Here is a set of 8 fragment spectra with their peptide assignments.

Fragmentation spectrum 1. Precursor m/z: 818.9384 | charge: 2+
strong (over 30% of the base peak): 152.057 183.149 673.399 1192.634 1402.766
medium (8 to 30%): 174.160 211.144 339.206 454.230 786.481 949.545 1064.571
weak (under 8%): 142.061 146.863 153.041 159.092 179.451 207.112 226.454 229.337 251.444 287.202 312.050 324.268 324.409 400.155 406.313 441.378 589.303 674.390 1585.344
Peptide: AYPIQDYISAGAIVR (90%)
Identified fragments:
| m/z | ion |
|---|---|
| 207.112 | a2 |
| 454.230 | PIQD internal |
| 673.399 | y7 |
| 786.481 | y8 |
| 949.545 | y9 |
| 1064.571 | y10 |
| 1192.634 | y11 |
| 1402.766 | y13 |

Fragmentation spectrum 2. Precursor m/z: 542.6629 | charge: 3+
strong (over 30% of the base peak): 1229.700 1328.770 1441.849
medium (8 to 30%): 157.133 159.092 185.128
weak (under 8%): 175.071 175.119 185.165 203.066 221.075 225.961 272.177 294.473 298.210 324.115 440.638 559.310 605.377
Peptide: ALLVLRPEELGFLR (90%)
Identified fragments:
| m/z | ion |
|---|---|
| 157.133 | a2 |
| 175.119 | y1 |
| 185.128 | b2 |
| 298.210 | b3 |
| 605.377 | y5 |
| 1229.700 | y10 |
| 1328.770 | y11 |
| 1441.849 | y12 |

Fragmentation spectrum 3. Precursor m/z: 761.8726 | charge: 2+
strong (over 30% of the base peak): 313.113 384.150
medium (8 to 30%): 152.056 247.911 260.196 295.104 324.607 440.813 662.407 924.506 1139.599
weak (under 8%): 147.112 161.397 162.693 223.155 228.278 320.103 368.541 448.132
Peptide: (-17.03)-QSNASQFDTSTILK (90%)
Identified fragments:
| m/z | ion |
|---|---|
| 147.112 | y1 |
| 260.196 | y2 |
| 295.104 | b3-H2O |
| 313.113 | b3 |
| 384.150 | b4 |
| 662.407 | y6 |
| 924.506 | y8 |
| 1139.599 | y10 |

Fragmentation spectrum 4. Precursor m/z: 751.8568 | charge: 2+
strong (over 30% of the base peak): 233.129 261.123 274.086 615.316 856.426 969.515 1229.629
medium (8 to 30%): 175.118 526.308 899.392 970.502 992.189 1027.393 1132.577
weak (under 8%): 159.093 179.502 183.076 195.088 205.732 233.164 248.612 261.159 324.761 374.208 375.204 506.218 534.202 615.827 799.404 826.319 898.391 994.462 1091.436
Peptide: (+42.01)-AC(+57.02)PYLGSGELTHR (99%)
Identified fragments:
| m/z | ion |
|---|---|
| 175.118 | y1 |
| 233.129 | PY-CO internal |
| 261.123 | PY internal |
| 274.086 | b2 |
| 374.208 | PYL internal |
| 526.308 | y4 |
| 534.202 | b4 |
| 615.316 | y11 2+ |
| 799.404 | y7 |
| 856.426 | y8 |
| 969.515 | y9 |
| 1132.577 | y10 |
| 1229.629 | y11 |

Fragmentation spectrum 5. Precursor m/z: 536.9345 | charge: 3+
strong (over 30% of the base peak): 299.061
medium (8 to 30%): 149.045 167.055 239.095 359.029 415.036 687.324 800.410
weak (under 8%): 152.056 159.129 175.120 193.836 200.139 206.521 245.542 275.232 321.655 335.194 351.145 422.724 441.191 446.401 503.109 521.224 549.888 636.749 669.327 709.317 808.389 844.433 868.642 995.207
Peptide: RPTMNSLVDC(+57.02)VTSK as its M+1 isotope (85%)
Identified fragments:
| m/z | ion |
|---|---|
| 335.194 | y3 |
| 687.324 | b6 |
| 709.317 | y6 |
| 800.410 | b7 |
| 808.389 | y7 |

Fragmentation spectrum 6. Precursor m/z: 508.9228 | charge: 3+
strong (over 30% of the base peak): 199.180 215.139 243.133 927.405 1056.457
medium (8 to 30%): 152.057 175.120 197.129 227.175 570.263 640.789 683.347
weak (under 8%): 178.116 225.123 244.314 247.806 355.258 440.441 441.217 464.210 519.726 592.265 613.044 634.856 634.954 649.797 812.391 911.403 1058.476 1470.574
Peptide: IIEIEDELEHER (99%)
Identified fragments:
| m/z | ion |
|---|---|
| 175.120 | y1 |
| 199.180 | a2 |
| 215.139 | IE-CO internal |
| 225.123 | IE-H2O internal |
| 227.175 | b2 |
| 243.133 | IE internal |
| 441.217 | y3 |
| 464.210 | y7 2+ |
| 519.726 | y8-H2O 2+ |
| 570.263 | y4 |
| 640.789 | y10-H2O 2+ |
| 649.797 | y10 2+ |
| 683.347 | y5 |
| 812.391 | y6 |
| 927.405 | y7 |
| 1056.457 | y8 |

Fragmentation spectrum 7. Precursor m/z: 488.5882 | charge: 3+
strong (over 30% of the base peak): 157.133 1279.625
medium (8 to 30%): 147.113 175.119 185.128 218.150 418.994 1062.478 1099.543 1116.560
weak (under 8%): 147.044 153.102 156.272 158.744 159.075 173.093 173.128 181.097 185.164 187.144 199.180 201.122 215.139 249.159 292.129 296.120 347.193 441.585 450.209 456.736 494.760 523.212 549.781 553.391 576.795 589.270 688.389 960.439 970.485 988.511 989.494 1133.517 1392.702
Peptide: ALYQQDRIEEAK (99%)
Identified fragments:
| m/z | ion |
|---|---|
| 147.113 | y1 |
| 157.133 | a2 |
| 185.128 | b2 |
| 201.122 | y2-NH3 |
| 218.150 | y2 |
| 292.129 | YQ internal |
| 347.193 | y3 |
| 494.760 | b8 2+ |
| 549.781 | y9-H2O 2+ |
| 970.485 | y8-H2O |
| 988.511 | b8 |
| 1099.543 | b9-H2O |
| 1116.560 | y9 |
| 1279.625 | y10 |
| 1392.702 | y11 |

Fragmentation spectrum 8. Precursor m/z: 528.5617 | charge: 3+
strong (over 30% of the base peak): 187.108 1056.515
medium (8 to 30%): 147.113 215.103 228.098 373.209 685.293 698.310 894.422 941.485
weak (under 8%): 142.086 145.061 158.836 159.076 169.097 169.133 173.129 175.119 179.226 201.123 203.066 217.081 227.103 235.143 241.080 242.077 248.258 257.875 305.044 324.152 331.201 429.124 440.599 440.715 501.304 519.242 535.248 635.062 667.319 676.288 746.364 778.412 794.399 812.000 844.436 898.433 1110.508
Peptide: DVGSDSEDDYKPEK (90%)
Identified fragments:
| m/z | ion |
|---|---|
| 145.061 | GS internal |
| 147.113 | y1 |
| 187.108 | y3 2+ |
| 203.066 | SD internal |
| 215.103 | b2 |
| 217.081 | SE internal |
| 227.103 | PE internal |
| 373.209 | y3 |
| 501.304 | y4 |
| 676.288 | y12-H2O 2+ |
| 685.293 | y12 2+ |
| 894.422 | y7 |

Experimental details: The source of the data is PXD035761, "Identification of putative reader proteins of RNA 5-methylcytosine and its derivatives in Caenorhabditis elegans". Species of origin: Caenorhabditis elegans. The proteins were cleaved with trypsin. The mass spectrometer used for acquisition was Q Exactive. The peak lists were processed by MaxQuant, which moves fragments of known charge to their 1+ m/z.